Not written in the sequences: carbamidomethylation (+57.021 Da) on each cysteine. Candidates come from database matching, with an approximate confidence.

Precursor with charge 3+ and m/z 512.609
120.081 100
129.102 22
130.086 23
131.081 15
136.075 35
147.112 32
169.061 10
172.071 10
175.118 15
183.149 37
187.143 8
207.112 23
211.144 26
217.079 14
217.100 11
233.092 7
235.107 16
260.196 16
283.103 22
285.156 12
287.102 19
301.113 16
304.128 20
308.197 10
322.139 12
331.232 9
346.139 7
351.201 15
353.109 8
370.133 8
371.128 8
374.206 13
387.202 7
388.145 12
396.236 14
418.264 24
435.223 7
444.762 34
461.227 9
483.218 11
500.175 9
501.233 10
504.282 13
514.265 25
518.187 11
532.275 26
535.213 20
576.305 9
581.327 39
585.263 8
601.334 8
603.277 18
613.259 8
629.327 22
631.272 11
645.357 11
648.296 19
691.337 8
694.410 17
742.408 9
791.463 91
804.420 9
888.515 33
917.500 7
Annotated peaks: 147.112 = y_1 +K, 260.196 = y_2 +I, 331.232 = y_3 +A, 418.264 = y_4 +S, 581.327 = y_5 +Y, 694.410 = y_6 +I, 791.463 = y_7 +P, 396.236 = y_7 2+, 888.515 = y_8 +P, 444.762 = y_8 2+, 235.107 = b_2 +FS, 535.213 = b_5 +EGN, 648.296 = b_6 +L, 129.102 = y_1-H2O, 130.086 = y_1-NH3, 346.139 = b_3-H2O, 518.187 = b_5-NH3, 631.272 = b_6-NH3, 207.112 = a_2, 172.071 = internal-GN, 183.149 = internal-LP-CO, 211.144 = internal-LP, 217.079 = internal-SE, 283.103 = internal-EGN-H2O, 285.156 = internal-GNL, 301.113 = internal-EGN, 304.128 = internal-YSA-H2O, 308.197 = internal-LPP, 322.139 = internal-YSA, 374.206 = internal-PIY, 388.145 = internal-SEGN, 435.223 = internal-IYSA, 532.275 = internal-PIYSA, 629.327 = internal-PPIYSA, 645.357 = internal-PIYSAI, 120.081 = imm(F), 136.075 = imm(Y)
Peptide call: FSEGNLPPIYSAIK, probability 0.99
Mods: none; Molecular formula: C72H110N16O21; Monoisotopic mass: 1534.8031 Da; Share of listed intensity explained: 75%; Cleavages seen: 10 of 13; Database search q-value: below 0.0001; Protein match: ATP synthase subunit beta, chloroplastic (atpB, A0T0D2); Species: Phaeodactylum tricornutum; Order taken from the database: F1-S2, E3-N5

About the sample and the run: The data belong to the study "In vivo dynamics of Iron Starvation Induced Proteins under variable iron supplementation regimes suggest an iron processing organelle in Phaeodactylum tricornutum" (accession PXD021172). The sample material stems from Phaeodactylum tricornutum. Experimental condition: material: cells. For digestion, trypsin was used. The mass spectrometer was Q Exactive Plus.